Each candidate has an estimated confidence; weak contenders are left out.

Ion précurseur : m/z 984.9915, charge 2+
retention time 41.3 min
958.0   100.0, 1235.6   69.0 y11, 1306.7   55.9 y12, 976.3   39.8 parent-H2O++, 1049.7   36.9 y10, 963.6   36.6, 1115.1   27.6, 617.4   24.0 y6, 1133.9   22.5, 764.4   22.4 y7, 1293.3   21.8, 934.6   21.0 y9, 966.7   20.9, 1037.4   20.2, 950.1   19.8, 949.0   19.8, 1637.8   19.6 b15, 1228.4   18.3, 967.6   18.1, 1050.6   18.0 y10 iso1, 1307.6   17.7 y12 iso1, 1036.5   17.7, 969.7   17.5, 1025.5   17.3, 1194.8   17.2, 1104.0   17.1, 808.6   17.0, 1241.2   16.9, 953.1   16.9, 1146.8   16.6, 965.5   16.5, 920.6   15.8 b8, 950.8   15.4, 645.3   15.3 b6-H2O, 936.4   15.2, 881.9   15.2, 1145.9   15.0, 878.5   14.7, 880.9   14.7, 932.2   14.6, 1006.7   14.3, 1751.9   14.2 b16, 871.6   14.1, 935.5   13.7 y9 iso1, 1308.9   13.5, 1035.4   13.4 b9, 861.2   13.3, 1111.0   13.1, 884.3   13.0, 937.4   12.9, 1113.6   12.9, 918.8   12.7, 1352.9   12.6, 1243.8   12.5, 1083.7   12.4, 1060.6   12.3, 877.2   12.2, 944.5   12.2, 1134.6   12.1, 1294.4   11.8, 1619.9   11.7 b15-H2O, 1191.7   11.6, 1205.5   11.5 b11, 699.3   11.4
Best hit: VDFTTVAWDGIFN[Deamidated]GLNAK (prob. 0.90); or VDFTTVAWDGIFNGLN[Deamidated]AK (prob. 0.05)
Localization is not certain.
Modified residues: deamidation on N13 | Theoretical neutral mass: 1967.9629 Da | Error: +2.8 ppm | Explained intensity: 33% | Backbone bonds with an ion: 8 of 17 | Neutral mass: 1967.968 Da | Order not shown by the fragments: V1-V6, G10-I11, N13-L15, A17-K18

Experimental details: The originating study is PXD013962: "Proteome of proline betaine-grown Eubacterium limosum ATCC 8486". The sample was obtained from Eubacterium limosum. Conditions of this sample: strain: ATCC 8486; material: cells; medium: defined medium with 50 mM proline betaine; treatment: growth substrate proline betaine. Protease used: trypsin. Acquisition was done on Orbitrap Fusion. Expect fragment mass errors of up to 0.5 m/z.